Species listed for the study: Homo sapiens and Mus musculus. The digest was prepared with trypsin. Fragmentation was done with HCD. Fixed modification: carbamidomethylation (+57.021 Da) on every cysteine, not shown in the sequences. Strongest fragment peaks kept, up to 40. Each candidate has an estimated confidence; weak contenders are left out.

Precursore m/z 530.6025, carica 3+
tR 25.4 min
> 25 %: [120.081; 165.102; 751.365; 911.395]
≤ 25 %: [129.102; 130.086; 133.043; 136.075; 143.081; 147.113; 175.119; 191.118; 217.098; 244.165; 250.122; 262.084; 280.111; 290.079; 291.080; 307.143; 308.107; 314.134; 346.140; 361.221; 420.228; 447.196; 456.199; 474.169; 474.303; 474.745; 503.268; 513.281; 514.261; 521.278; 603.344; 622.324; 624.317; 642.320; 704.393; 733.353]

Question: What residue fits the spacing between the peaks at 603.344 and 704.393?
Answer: The distance between the peaks is 101.049, which fits the residue mass of threonine (T), 101.048.

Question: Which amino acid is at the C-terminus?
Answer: Arginine (R).

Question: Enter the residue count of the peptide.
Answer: A total of 13 residues.

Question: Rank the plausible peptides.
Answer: ERLDQPM(+15.99)TEIVSR
Probability: 0.99

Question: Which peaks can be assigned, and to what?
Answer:
m/z 642.320: b(5)
m/z 704.393: y(6)
m/z 175.119: y(1)
m/z 191.118: b(3)-H2O++
m/z 514.261: b(4)
m/z 474.303: y(4)
m/z 603.344: y(5)
m/z 474.745: y(8)++
m/z 361.221: y(3)

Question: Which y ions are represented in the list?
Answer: y1, y3, y4, y5, y6 and y8.

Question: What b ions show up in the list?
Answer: b4 and b5.